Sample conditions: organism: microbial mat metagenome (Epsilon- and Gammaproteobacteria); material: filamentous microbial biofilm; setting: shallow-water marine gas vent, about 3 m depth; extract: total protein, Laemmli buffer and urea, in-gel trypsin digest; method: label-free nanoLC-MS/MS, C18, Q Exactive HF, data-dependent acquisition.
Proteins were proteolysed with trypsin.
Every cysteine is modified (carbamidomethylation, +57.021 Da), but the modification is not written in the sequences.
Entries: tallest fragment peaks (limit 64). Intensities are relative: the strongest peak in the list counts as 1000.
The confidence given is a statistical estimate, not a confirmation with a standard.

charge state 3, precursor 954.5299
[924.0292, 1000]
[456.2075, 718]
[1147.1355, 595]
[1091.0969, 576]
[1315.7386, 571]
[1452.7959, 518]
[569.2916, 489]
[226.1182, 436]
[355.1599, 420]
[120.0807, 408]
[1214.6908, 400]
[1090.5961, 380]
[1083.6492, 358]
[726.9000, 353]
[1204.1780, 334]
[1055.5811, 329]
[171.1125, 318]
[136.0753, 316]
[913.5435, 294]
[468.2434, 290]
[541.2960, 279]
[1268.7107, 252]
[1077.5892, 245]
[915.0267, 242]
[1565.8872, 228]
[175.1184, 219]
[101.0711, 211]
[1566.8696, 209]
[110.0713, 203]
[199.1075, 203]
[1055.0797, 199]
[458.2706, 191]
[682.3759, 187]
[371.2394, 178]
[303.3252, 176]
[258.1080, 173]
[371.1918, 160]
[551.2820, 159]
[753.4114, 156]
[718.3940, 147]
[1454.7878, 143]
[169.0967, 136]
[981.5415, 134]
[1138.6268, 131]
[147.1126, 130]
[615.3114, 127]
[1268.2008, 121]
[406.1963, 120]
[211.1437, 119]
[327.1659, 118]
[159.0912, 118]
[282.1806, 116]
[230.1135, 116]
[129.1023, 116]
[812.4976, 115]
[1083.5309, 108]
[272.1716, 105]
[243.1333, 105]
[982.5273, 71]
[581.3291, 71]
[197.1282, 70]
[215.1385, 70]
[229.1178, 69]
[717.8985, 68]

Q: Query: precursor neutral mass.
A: Using (m/z − 1.00728) × 3, the mass is 2860.568 Da.

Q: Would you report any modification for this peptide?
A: No, none.

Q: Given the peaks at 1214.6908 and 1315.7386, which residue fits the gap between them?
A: A gap of 101.0478 fits threonine (T), residue mass 101.0477.

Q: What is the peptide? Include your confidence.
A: TPQEILAFDPALLHTMGITQLLSPVR - 90%

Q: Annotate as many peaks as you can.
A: {"101.0711": "immonium Q", "110.0713": "immonium H", "120.0807": "immonium F", "169.0967": "PA internal", "171.1125": "a2", "175.1184": "y1", "197.1282": "PV internal", "199.1075": "b2", "215.1385": "IT internal", "226.1182": "PQ internal", "230.1135": "TQ internal", "243.1333": "EI internal", "258.1080": "QE internal", "282.1806": "PAL internal", "327.1659": "b3", "355.1599": "PQE internal", "371.1918": "QEI internal", "371.2394": "y3", "456.2075": "b4", "458.2706": "y4", "468.2434": "PQEI internal", "541.2960": "a5", "551.2820": "b5-H2O", "569.2916": "b5", "581.3291": "PQEIL internal", "682.3759": "b6", "717.8985": "y13-H2O++", "718.3940": "y13-NH3++", "726.9000": "y13++", "753.4114": "b7", "812.4976": "y7", "913.5435": "y8", "915.0267": "y17-H2O++", "924.0292": "y17++", "981.5415": "y18++", "1055.0797": "y19++", "1055.5811": "y19++ isotope", "1083.6492": "y10", "1090.5961": "y20++", "1091.0969": "y20++ isotope", "1138.6268": "y21-NH3++", "1147.1355": "y21++", "1214.6908": "y11", "1268.2008": "y23++", "1268.7107": "y23++ isotope", "1315.7386": "y12", "1452.7959": "y13", "1565.8872": "y14"}

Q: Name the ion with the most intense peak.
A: Identity of m/z 924.0292: y17++ - the last 17 residues (PALLHTMGITQLLSPVR), charge 2+.